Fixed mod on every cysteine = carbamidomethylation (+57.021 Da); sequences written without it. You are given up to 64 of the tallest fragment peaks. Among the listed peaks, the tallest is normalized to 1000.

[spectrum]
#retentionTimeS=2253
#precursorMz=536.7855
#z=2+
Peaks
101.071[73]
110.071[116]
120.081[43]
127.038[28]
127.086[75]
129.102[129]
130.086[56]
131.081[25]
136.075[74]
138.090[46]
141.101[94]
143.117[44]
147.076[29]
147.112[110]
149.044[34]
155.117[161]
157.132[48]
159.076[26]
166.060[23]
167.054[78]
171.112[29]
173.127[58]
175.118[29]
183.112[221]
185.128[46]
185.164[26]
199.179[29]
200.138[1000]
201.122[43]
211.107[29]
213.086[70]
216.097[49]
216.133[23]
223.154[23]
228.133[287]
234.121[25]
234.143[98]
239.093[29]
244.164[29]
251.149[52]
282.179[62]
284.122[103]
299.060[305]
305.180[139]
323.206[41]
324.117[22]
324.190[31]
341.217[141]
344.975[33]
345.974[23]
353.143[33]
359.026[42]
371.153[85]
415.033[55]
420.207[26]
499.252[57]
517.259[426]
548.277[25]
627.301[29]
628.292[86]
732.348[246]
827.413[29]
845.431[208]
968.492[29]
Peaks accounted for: y1 +K at 147.112, y2 +S at 234.143, y3 +A at 305.180, y4 +D at 420.207, y5 +P at 517.259, y7 +SQ at 732.348, y8 +L at 845.431, b2 +NL at 228.133, b3 +L at 341.217, y1-H2O at 129.102, y1-NH3 at 130.086, y2-H2O at 216.133, y5-H2O at 499.252, y6-H2O at 627.301, y6-NH3 at 628.292, y8-H2O at 827.413, b2-NH3 at 211.107, b3-H2O at 323.206, b3-NH3 at 324.190, a2 at 200.138, int. AS-CO at 131.081, int. AS at 159.076, int. LS-CO at 173.127, int. LS-H2O at 183.112, int. LS at 201.122, int. PD at 213.086, int. SQ at 216.097, int. PDA at 284.122, int. PDAS at 371.153, immonium Q at 101.071
Suggested sequence: NLLSQPDASK, very strong
Modifications: none | Elemental formula: C45H77N13O17 | Calculated mass: 1071.5560 Da | Precursor mass error: +0.4 ppm | Explained intensity: 68% | Bonds covered: 7 of 9 | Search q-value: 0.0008 | Measured neutral mass: 1071.556 Da | Residues whose order the peaks leave open: N1-L2, S4-Q5

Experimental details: The protease here was trypsin. Recorded with HCD fragmentation (instrument: Q Exactive).